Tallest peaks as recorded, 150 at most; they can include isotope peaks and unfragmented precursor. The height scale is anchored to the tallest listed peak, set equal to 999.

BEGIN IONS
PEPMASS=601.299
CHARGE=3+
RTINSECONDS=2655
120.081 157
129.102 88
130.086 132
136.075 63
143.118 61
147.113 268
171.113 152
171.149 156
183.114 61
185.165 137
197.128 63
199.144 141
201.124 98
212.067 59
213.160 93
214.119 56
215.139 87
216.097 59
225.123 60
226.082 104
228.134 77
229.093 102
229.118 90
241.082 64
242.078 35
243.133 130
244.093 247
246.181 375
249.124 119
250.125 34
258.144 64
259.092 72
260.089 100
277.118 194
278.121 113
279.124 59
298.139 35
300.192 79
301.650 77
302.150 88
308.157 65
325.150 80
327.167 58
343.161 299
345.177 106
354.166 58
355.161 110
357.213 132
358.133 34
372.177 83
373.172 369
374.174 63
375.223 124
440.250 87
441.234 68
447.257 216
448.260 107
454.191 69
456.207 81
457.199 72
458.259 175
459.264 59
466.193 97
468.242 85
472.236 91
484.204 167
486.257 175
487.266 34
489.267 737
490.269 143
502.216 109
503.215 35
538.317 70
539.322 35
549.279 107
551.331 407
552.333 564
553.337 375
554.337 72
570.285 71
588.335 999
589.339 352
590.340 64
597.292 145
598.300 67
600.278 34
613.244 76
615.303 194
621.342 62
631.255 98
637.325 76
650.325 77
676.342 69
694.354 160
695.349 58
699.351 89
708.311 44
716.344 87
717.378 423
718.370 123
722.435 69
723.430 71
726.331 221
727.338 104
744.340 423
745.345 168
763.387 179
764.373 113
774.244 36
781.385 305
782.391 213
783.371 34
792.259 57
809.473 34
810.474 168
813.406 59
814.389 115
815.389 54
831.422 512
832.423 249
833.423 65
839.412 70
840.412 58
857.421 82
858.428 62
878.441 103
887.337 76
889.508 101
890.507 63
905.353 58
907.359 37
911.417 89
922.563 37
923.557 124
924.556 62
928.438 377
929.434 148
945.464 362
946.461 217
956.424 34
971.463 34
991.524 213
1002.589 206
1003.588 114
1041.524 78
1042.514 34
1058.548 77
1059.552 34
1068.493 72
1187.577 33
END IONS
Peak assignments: 588.335 y5, 489.267 y4, 831.422 y7, 717.378 y6, 744.340 b7, 928.438 y8-NH3, 246.181 y2, 373.172 b4, 945.464 y8, 589.339 y5 13C, 343.161 internal NEV, 147.113 y1, 832.423 y7 13C, 244.093 internal NE, 726.331 b7-H2O, 946.461 y8 13C, 615.303 b6, 458.259 a5, 486.257 b5, 745.345 b7 13C, 171.113 b2, 929.434 y8-NH3 13C, 597.292 b6-H2O, 490.269 y4 13C, 130.086 y1-NH3, 357.213 y3-H2O, 243.133 internal LE, 375.223 y3, 814.389 y7-NH3, 355.161 b4-H2O, 345.177 a4, 727.338 b7-H2O 13C, 226.082 internal NE-H2O, 229.093 internal NN, 260.089 internal GSD, 201.124 internal DL-CO, 472.236 y4-NH3, 229.118 internal DL, 129.102 y1-H2O, 716.344 a7, 215.139 internal LE-CO, 468.242 b5-H2O, 372.177 internal LEE, 857.421 b8, 325.150 internal NEV-H2O, 1041.524 y9-NH3, 1058.548 y9, 228.134 internal LN, 259.092 internal EE, 1068.493 b10-NH3, 839.412 b8-H2O, 598.300 b6-H2O 13C, 833.423 y7 13C2, 590.340 y5 13C2, 241.082 internal EE-H2O, 258.144 b3, 374.174 b4 13C, 858.428 b8 13C, 143.118 a2, 225.123 internal LE-H2O, 813.406 y7-H2O, 459.264 a5 13C, 216.097 internal NE-CO, 354.166 internal LEE-H2O, 840.412 b8-H2O 13C, 214.119 internal VN, 815.389 y7-NH3 13C, 242.078 internal GSD-H2O, 971.463 b9, 1059.552 y9 13C, 358.133 internal NNE
Proposed peptide: LGSDLEELNNEVNEVK, 99%
Modifications: none
Theoretical neutral mass: 1800.8741 Da
Bond coverage: 14 of 15
Taxon: Homo sapiens
Measured neutral mass: 1800.875 Da
Order taken from the database: L1-G2

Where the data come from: organism=Homo sapiens. Fragmentation technique: HCD.